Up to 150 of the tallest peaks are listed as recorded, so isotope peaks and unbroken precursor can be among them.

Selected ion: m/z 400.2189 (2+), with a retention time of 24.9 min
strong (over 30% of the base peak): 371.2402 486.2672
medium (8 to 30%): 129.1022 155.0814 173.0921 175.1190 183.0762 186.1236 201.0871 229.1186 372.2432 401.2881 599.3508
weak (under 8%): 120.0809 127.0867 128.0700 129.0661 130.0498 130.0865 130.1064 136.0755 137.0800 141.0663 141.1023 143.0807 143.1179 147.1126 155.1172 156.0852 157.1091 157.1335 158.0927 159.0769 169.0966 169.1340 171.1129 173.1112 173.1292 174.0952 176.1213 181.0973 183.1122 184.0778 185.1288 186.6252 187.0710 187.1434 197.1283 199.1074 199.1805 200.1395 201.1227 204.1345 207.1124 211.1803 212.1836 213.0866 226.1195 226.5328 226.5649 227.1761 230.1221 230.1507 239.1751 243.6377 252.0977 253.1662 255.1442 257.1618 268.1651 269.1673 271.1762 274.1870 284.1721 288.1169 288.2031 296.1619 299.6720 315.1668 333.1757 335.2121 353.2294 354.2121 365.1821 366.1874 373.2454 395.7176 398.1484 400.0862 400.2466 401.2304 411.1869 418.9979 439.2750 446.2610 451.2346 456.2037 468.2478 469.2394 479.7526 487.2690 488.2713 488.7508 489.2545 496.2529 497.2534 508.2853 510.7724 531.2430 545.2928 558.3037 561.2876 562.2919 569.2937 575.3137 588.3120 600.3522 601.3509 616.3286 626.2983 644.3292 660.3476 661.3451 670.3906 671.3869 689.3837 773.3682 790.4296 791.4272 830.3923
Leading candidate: EAIDPVR
Assignment confidence: 99%
Mods: none; Calculated monoisotopic mass: 798.4236 Da; Bond coverage: 6 of 6; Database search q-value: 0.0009; Protein match: Coenzyme A biosynthesis bifunctional protein CoaBC (coaBC, A0AAE5XBG9); Position in protein: 194-200; Taxon: Fervidobacterium changbaicum; Precursor neutral mass: 798.423 Da; Stretches of unproven order: none
Labelled peaks:
157.11  y1-H2O
157.13  int(AI-CO)
158.09  y1-NH3
169.13  int(PV-CO)
173.09  a2
174.10  a2 M+1
175.12  y1
176.12  y1 M+1
183.08  b2-H2O
184.08  b2-H2O M+1
185.13  int(AI)
197.13  int(PV)
201.09  b2
201.12  int(ID-CO)
213.09  int(DP)
229.12  int(ID)
230.12  int(ID) M+1
243.64  y4++
257.16  y2-NH3
274.19  y2
296.16  b3-H2O
353.23  y3-H2O
354.21  y3-NH3
371.24  y3
372.24  y3 M+1
373.25  y3 M+2
411.19  b4-H2O
469.24  y4-NH3
486.27  y4
487.27  y4 M+1
488.27  y4 M+2
599.35  y5
600.35  y5 M+1
601.35  y5 M+2
670.39  y6

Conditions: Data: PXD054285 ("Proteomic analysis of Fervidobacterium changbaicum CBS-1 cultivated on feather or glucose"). The sample analysed here came from Fervidobacterium changbaicum. Conditions of this sample: strain: CBS-1; genome: CP026721. The digestion used trypsin. Mass spectrometer: Orbitrap Exploris 480.